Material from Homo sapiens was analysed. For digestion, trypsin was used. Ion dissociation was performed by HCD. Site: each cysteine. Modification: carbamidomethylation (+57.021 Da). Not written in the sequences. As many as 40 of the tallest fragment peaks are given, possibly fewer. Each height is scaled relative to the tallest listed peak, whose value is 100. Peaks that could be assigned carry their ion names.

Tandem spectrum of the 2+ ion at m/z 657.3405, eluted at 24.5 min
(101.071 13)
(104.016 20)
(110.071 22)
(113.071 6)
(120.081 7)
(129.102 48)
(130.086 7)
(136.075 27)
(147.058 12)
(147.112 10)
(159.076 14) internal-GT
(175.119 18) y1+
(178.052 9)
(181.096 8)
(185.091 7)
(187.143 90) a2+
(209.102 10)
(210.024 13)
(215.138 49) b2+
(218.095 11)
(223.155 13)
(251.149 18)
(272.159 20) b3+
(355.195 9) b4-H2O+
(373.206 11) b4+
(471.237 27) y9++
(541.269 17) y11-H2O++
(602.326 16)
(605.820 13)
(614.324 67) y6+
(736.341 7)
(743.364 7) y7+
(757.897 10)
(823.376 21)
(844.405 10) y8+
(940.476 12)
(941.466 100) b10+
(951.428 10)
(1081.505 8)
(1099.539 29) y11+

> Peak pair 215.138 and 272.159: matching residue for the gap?
For a gap of 57.021, the match is glycine (G), with residue mass 57.021.

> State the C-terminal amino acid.
Arginine, symbol R.

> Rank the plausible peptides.
TLGTPTQ[Deamidated]PGSTPR (0.99)

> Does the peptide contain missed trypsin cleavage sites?
Missed sites: 0.